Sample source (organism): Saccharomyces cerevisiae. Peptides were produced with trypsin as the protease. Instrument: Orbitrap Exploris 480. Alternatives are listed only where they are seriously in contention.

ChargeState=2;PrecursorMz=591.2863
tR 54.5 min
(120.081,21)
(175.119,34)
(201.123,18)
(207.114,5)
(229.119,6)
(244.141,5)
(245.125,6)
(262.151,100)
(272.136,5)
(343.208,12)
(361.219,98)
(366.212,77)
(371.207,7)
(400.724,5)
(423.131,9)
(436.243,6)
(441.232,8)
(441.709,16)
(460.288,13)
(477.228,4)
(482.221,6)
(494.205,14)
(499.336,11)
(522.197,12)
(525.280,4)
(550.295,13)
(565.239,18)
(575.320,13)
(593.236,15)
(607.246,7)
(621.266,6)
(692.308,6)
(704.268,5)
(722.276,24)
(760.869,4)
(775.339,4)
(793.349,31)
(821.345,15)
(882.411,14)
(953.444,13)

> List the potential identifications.
1. DLAC[Trioxidation]RDVVSR | probable

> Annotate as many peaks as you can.
y1 (175.119), a2 (201.123), b2 (229.119), y2-H2O (244.141), y2-NH3 (245.125), y2 (262.151), internal RD (272.136), y3-H2O (343.208), y3 (361.219), y6²⁺ (366.212), internal RDV (371.207), internal C[Trioxidation]RD (423.131), y7²⁺ (441.709), y4 (460.288), y8²⁺ (477.228), internal C[Trioxidation]RDV (522.197), y5 (575.320), b5 (607.246), b6-H2O (704.268), b6 (722.276), a7 (793.349), b7 (821.345), y7 (882.411), y8 (953.444)

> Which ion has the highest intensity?
Ion: y2. m/z: 262.151. Corresponds to the last 2 residues (SR), charge 1+.

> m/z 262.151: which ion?
Peak m/z 262.151 -> y2: the last 2 residues (SR), charge 1+.

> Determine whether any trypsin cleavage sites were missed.
1 found, after R5.

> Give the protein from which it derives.
Succinate dehydrogenase [ubiquinone] flavoprotein subunit, mitochondrial (SDH1, Q00711), residues 327 to 336.